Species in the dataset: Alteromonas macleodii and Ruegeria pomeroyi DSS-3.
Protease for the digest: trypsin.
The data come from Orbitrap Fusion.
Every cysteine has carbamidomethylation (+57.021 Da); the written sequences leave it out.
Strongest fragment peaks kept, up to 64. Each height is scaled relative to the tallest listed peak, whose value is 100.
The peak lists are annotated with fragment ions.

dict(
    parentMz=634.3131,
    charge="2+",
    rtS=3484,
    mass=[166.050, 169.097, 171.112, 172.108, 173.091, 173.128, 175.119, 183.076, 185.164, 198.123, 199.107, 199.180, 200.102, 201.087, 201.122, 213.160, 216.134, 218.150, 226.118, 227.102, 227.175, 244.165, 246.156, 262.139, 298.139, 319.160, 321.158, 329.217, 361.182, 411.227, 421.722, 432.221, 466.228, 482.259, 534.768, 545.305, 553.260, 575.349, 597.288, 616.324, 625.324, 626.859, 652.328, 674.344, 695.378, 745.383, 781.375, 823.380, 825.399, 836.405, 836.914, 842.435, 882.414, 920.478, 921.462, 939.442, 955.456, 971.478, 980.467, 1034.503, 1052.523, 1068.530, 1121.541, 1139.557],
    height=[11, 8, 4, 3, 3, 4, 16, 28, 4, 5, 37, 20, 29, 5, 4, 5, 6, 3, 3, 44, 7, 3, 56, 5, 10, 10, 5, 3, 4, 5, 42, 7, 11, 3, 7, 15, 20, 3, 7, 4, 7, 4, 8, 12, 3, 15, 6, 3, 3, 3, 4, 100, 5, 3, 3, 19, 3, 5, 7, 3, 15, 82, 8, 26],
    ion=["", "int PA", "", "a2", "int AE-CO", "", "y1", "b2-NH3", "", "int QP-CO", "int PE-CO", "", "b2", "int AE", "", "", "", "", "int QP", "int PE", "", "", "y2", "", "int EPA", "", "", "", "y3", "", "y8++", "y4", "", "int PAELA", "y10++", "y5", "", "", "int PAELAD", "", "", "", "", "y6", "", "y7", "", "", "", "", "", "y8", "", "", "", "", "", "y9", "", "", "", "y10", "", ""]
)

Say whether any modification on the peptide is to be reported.
No modifications to list.

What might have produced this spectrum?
{"AQPEPAELADAR": "fairly confident, 90%"}
Probable co-eluting peptide: KSLGTEVSFGDK, 2+, precursor 634.33. Ions: b2 = 216.13, y2 = 262.14, y3 = 319.16, b3 = 329.22, y4 = 466.23, y5 = 553.26, y6 = 652.33, y7 = 781.38, y8 = 882.41, y9 = 939.44, y10 = 1052.52, b11 = 1121.54, y11 = 1139.56